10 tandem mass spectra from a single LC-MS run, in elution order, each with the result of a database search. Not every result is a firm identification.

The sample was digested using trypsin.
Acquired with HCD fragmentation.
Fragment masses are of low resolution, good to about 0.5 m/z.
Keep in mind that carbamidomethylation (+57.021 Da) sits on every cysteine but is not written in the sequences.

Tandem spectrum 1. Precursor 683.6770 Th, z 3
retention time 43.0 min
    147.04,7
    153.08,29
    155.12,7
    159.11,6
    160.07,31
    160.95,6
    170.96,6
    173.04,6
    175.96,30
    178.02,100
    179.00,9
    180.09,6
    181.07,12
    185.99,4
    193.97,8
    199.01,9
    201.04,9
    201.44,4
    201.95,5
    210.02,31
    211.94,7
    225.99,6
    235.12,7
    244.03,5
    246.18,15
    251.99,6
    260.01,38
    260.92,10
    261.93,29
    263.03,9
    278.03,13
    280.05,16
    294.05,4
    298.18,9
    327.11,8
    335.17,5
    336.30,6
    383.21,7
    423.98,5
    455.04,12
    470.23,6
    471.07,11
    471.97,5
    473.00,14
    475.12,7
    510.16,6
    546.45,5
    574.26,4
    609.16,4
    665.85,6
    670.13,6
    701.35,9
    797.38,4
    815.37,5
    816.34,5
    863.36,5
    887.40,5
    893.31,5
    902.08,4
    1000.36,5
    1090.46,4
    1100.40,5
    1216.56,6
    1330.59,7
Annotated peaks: 147.04 is y1, 475.12 is y4, 701.35 is y6, 1000.36 is y9, 181.07 is b1, 278.03 is b2, 201.04 is y2-NH3, 797.38 is y7-H2O, 260.01 is b2-H2O, 153.08 is a1, 159.11 is W immonium
Sequence: (+43.01)-HPTVLQNTDGKNPEAWAK
Probability correct: 0.85
Chemical formula: C89H137N27O29

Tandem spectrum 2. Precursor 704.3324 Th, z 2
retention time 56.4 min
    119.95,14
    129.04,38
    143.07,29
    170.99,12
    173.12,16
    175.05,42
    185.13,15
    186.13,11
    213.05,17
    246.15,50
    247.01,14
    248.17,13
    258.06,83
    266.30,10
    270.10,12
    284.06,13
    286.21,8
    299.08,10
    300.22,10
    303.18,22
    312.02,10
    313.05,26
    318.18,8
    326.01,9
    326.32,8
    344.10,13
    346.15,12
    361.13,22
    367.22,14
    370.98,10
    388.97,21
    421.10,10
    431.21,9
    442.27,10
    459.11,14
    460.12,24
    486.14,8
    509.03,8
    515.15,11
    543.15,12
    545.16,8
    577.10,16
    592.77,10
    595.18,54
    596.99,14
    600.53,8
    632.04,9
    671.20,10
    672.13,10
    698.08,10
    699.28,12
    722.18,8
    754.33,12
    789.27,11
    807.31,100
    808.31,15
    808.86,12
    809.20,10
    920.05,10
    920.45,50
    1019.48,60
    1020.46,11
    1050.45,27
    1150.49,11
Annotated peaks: 175.05 is y1, 246.15 is y2, 361.13 is y3, 595.18 is y5, 807.31 is y7, 920.45 is y8, 1019.48 is y9, 1150.49 is y10, 143.07 is b2, 258.06 is b3, 388.97 is b4, 344.10 is y3-NH3, 789.27 is y7-H2O, 460.12 is a5, 119.95 is F immonium, 808.31 is y7 M+1, 1020.46 is y9 M+1
Sequence: AADMVLPDSFDAR
Probability correct: 0.99
Chemical formula: C60H94N16O21S

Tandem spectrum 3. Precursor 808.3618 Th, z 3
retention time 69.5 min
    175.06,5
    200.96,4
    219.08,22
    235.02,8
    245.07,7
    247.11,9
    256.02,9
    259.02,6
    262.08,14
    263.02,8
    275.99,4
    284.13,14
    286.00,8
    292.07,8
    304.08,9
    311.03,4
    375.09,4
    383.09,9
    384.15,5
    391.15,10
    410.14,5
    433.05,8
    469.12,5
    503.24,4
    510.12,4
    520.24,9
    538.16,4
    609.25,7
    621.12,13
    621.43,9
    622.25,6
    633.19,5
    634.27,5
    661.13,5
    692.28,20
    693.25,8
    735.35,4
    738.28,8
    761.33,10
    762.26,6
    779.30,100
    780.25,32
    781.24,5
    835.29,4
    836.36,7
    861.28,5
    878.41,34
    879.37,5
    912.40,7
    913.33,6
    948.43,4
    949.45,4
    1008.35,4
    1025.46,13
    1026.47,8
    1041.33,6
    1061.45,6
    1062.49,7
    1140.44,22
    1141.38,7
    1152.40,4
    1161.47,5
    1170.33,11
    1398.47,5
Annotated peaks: no ion series assigned
Sequence: no reliable match

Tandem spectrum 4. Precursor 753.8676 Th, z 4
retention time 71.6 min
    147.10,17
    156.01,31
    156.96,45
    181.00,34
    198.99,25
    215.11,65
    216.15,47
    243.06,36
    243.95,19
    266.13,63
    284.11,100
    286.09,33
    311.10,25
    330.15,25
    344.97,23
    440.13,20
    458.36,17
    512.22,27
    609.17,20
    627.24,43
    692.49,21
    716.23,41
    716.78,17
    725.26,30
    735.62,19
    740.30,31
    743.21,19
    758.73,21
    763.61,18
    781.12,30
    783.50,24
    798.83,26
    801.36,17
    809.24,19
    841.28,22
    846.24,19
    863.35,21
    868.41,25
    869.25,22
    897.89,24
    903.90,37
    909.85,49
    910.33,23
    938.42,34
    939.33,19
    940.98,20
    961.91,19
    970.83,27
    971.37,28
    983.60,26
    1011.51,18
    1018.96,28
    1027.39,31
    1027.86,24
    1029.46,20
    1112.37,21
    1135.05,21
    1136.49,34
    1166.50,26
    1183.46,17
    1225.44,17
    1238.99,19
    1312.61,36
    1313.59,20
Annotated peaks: no ion series assigned
Sequence: none found

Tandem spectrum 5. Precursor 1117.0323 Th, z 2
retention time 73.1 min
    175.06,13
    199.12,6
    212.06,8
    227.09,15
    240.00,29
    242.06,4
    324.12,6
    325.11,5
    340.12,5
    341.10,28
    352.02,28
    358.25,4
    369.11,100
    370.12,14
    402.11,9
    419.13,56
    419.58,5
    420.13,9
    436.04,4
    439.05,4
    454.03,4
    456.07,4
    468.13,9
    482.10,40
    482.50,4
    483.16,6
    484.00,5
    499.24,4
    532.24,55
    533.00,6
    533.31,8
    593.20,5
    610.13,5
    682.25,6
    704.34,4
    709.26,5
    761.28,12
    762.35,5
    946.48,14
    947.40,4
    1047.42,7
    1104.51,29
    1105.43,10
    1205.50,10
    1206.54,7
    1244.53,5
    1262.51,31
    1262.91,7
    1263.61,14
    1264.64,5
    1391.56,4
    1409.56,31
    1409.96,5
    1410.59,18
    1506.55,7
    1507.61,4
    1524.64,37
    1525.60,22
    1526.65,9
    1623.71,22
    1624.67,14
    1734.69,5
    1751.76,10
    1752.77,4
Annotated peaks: 175.06 is y1, 419.13 is y3, 532.24 is y4, 704.34 is y6, 761.28 is y7, 946.48 is y9, 1047.42 is y10, 1104.51 is y11, 1205.50 is y12, 1262.51 is y13, 1409.56 is y14, 1524.64 is y15, 1623.71 is y16, 1751.76 is y17, 240.00 is b2, 369.11 is b3, 482.10 is b4, 610.13 is b5, 709.26 is b6, 402.11 is y3-NH3, 1244.53 is y13-H2O, 1391.56 is y14-H2O, 1506.55 is y15-H2O, 1734.69 is y17-NH3, 352.02 is b3-NH3, 593.20 is b5-NH3, 212.06 is a2, 341.10 is a3, 454.03 is a4, 370.12 is b3 M+1, 762.35 is y7 M+1, 947.40 is y9 M+1, 1105.43 is y11 M+1, 1206.54 is y12 M+1, 1525.60 is y15 M+1, 1624.67 is y16 M+1, 1752.77 is y17 M+1
Sequence: (+27.99)-NPELQVDFGTGTGQGGDIPFR
Probability correct: 0.90
Chemical formula: C97H145N27O34

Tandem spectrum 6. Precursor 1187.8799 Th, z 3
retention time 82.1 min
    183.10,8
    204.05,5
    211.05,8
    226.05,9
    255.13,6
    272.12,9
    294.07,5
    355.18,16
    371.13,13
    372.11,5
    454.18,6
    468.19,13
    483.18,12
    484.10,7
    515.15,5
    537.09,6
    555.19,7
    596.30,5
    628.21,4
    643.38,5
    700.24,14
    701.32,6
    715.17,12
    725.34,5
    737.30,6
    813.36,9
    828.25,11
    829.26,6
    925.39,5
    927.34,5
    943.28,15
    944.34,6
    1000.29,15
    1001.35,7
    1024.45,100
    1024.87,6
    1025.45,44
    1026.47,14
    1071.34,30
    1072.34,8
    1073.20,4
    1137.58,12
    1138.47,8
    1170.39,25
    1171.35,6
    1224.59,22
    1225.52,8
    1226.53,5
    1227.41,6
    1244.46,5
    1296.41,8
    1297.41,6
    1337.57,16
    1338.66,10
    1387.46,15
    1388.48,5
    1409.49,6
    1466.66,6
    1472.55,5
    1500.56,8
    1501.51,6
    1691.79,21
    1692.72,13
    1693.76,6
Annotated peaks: 272.12 is y2, 483.18 is y4, 643.38 is y5, 700.24 is y6, 813.36 is y7, 927.34 is y8, 1024.45 is y9, 1137.58 is y10, 1224.59 is y11, 1337.57 is y12, 1466.66 is y13, 1691.79 is y15, 294.07 is b2, 454.18 is b3, 555.19 is b4, 715.17 is b5, 828.25 is b6, 943.28 is b7, 1000.29 is b8, 1071.34 is b9, 1170.39 is b10, 1227.41 is b11, 1387.46 is b12, 1500.56 is b13, 255.13 is y2-NH3, 537.09 is b4-H2O, 1472.55 is a13, 701.32 is y6 M+1, 829.26 is b6 M+1, 944.34 is b7 M+1, 1001.35 is b8 M+1, 1072.34 is b9 M+1, 1138.47 is y10 M+1, 1171.35 is b10 M+1, 1225.52 is y11 M+1, 1338.66 is y12 M+1, 1388.48 is b12 M+1, 1501.51 is b13 M+1, 1692.72 is y15 M+1
Sequence: (+27.99)-HQCTCIDGAVGCIPLCPQELSLPNLGCPNPR
Probability correct: 0.85
Chemical formula: C147H237N45O48S5

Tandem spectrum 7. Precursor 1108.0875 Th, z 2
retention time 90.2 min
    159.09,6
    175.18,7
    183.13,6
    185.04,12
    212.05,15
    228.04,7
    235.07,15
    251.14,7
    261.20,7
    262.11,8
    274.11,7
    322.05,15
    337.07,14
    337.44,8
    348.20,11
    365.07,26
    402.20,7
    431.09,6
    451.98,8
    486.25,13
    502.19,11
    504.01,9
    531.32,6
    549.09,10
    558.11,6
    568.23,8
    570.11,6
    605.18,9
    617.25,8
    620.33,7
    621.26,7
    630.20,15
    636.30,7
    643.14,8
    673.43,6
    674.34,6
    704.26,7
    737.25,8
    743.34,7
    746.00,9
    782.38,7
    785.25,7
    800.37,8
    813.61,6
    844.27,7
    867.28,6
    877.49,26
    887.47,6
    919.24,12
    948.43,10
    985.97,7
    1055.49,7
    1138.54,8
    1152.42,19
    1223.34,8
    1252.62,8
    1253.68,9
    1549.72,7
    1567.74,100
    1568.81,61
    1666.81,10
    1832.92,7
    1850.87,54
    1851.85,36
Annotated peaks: 175.18 is y1, 486.25 is y4, 704.26 is y6, 1138.54 is y10, 1252.62 is y12, 1567.74 is y15, 1666.81 is y16, 877.49 is y17 2+, 1850.87 is y18, 228.04 is b2, 365.07 is b3, 549.09 is b5, 800.37 is y7-NH3, 1549.72 is y15-H2O, 1832.92 is y18-H2O, 531.32 is b5-H2O, 630.20 is b6-H2O, 337.07 is a3, 620.33 is a6, 1568.81 is y15 M+1, 1851.85 is y18 M+1
Sequence: (+43.01)-ALHPSVPAFGGSSFLAFPTLR
Probability correct: 0.85
Chemical formula: C104H155N27O27

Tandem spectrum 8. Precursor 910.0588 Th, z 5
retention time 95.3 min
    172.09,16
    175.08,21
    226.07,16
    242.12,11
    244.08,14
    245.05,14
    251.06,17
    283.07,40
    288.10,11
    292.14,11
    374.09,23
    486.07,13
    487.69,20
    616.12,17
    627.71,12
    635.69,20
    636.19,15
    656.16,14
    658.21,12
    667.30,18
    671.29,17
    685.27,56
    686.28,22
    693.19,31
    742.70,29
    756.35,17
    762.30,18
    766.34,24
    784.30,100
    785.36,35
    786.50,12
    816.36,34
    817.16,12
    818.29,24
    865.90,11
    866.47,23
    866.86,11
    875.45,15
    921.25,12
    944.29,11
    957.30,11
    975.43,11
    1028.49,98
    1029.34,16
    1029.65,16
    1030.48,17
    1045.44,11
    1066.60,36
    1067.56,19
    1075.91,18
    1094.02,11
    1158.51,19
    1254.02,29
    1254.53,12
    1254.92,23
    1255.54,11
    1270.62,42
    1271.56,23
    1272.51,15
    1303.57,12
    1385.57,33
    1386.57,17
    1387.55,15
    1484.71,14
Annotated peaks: 175.08 is y1, 658.21 is y5, 818.29 is y6, 1028.49 is y8, 1270.62 is y10, 1385.57 is y11, 693.19 is y11 2+, 1484.71 is y12, 816.36 is y13 2+, 865.90 is y14 2+, 1254.02 is y20 2+, 1303.57 is y21 2+, 251.06 is b2, 685.27 is b6, 784.30 is b7, 1066.60 is b10, 667.30 is b6-H2O, 766.34 is b7-H2O, 756.35 is a7, 686.28 is b6 M+1, 785.36 is b7 M+1, 1029.34 is y8 M+1, 1067.56 is b10 M+1, 1271.56 is y10 M+1, 1386.57 is y11 M+1
Sequence: LHTDAFVPGQPFELQFLVLENEYQVFVN(+0.98)NKPICQFAHR
Probability correct: 0.65
Runners-up: LHTDAFVPGQPFELQFLVLENEYQVFVNN(+0.98)KPICQFAHR (confidence 0.20)

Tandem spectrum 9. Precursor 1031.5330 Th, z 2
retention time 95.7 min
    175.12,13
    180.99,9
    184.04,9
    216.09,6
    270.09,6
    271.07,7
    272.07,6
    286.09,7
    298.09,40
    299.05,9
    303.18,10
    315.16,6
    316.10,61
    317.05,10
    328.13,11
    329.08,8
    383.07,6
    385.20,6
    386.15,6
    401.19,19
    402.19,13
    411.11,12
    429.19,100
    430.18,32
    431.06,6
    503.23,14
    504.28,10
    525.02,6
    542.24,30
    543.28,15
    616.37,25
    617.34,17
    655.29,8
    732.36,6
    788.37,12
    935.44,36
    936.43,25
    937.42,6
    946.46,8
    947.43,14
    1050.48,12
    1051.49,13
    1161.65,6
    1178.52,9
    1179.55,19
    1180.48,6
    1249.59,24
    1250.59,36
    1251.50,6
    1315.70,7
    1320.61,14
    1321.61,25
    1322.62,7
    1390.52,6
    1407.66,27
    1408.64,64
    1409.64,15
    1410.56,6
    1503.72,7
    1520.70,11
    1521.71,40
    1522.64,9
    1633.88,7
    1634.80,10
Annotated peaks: 175.12 is y1, 303.18 is y2, 402.19 is y3, 503.23 is y4, 616.37 is y5, 788.37 is y7, 935.44 is y8, 1050.48 is y9, 1178.52 is y10, 1249.59 is y11, 1320.61 is y12, 1407.66 is y13, 1520.70 is y14, 1633.88 is y15, 316.10 is b3, 429.19 is b4, 542.24 is b5, 655.29 is b6, 286.09 is y2-NH3, 385.20 is y3-NH3, 1161.65 is y10-NH3, 1390.52 is y13-NH3, 1503.72 is y14-NH3, 184.04 is b2-H2O, 298.09 is b3-H2O, 411.11 is b4-H2O, 401.19 is a4, 430.18 is b4 M+1, 936.43 is y8 M+1
Sequence: (+43.01)-GTNLLLSAAQDFGDITVQR
Probability correct: 0.85
Chemical formula: C88H144N26O31

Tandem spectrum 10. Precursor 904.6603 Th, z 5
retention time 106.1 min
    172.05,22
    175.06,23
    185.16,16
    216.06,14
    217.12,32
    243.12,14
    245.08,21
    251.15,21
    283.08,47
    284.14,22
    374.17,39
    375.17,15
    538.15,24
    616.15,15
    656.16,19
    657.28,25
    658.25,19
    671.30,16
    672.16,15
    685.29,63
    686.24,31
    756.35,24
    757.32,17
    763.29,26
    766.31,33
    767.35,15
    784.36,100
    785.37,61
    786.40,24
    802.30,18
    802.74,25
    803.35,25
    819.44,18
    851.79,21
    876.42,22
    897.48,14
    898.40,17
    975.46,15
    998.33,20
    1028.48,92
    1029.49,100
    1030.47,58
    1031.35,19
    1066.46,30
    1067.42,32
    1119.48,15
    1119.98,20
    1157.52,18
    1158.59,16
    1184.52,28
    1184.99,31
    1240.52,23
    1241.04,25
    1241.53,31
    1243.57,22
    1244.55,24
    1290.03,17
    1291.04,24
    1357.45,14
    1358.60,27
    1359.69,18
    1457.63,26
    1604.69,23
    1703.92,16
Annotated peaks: 175.06 is y1, 819.44 is y6, 1029.49 is y8, 1157.52 is y9, 1244.55 is y10, 1358.60 is y11, 1457.63 is y12, 1604.69 is y13, 1703.92 is y14, 1184.52 is y19 2+, 1241.04 is y20 2+, 1290.03 is y21 2+, 898.40 is y22 3+, 251.15 is b2, 538.15 is b5, 685.29 is b6, 784.36 is b7, 1066.46 is b10, 802.30 is y6-NH3, 766.31 is b7-H2O, 657.28 is a6, 756.35 is a7, 1119.48 is y18 2+ or y27 3+, 686.24 is b6 M+1, 767.35 is b7-H2O M+1, 785.37 is b7 M+1, 1030.47 is y8 M+1, 1158.59 is y9 M+1, 1359.69 is y11 M+1
Sequence: LHTDAFVPGQPFELQFLVLENEYQVFVNSKPICQ(+0.98)FAHR
Probability correct: 0.65
Runners-up: LHTDAFVPGQPFELQFLVLENEYQVFVN(+0.98)SKPICQFAHR (confidence 0.15); LHTDAFVPGQPFELQFLVLENEYQVFVNSKPICQFAHR at M+1 (confidence 0.05)